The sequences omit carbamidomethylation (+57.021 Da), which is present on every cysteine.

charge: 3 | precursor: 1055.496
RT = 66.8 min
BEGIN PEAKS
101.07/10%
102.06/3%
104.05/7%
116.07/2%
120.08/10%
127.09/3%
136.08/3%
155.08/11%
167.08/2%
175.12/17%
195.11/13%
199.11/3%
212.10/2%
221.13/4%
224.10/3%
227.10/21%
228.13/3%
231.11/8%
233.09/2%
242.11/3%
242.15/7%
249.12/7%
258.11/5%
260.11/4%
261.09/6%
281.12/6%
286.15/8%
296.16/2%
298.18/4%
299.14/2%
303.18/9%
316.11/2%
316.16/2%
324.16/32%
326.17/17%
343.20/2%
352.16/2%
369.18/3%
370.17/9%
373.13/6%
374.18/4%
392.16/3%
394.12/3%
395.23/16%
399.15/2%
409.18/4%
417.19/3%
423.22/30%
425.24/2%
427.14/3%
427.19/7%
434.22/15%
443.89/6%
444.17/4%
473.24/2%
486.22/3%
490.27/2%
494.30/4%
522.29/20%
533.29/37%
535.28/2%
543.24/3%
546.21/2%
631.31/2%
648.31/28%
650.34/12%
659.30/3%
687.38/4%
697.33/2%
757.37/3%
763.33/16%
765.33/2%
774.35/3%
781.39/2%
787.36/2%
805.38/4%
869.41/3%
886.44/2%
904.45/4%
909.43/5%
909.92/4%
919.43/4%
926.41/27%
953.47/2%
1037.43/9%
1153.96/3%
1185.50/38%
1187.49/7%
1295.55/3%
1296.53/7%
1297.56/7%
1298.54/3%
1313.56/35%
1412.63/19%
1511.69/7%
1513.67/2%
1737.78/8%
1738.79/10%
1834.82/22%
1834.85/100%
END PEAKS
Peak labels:
mz,ion
175.12,y1
303.18,y2
434.22,y3
533.29,y4
648.31,y5
763.33,y6
926.41,y7
1185.50,y9
1313.56,y10
1412.63,y11
1511.69,y12
1737.78,y14
869.41,y14++
1834.85,y15
249.12,b2
490.27,b4
805.38,b7
904.45,b8
286.15,y2-NH3
417.19,y3-NH3
1037.43,y8-NH3
1295.55,y10-H2O
1296.53,y10-NH3
231.11,b2-H2O
473.24,b4-NH3
787.36,b7-H2O
886.44,b8-H2O
221.13,a2
127.09,GP-CO internal
155.08,GP internal
195.11,PP internal
199.11,PE-CO internal
212.10,GPG internal
224.10,PGS-H2O internal
227.10,PE internal
228.13,VQ internal
242.11,PGS internal
242.15,LQ internal
258.11,QE internal
260.11,QM internal
299.14,GPGS internal
316.11,EDA internal
324.16,PPE internal
326.17,PEV internal
343.20,TLQ internal
370.17,PGSQ internal
373.13,QED internal
423.22,PPEV internal
425.24,PEVV internal
444.17,QEDA internal
486.22,LQED internal
522.29,PPEVV internal
101.07,immonium Q
102.06,immonium E
104.05,immonium M
120.08,immonium F
136.08,immonium Y
1738.79,y14 isotope
Peptide: FTLQEDAVGPGSQPPEVVQMQYDDVMQR
Assignment confidence: 99%
Alternatives: none close
Modified residues: none
Formula: C136H210N36O47S2
Monoisotopic mass: 3163.4591 Da
Share of listed intensity explained: 79%
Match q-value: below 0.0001
Source protein: Factor H binding protein B domain-containing protein (FUT82_07525, A0AAE6M6S1)
Order taken from the database: F1-T2, L3-Q4, E5-A7, G9-Q13, P15-E16, M20-Q21

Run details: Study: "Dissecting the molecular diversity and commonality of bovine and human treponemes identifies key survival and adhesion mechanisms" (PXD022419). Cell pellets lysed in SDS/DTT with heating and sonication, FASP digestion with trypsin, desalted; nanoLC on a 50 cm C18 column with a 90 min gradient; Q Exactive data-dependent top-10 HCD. Conditions of this sample: material: cell pellet. The digesting enzyme was trypsin. Acquisition instrument: Q Exactive.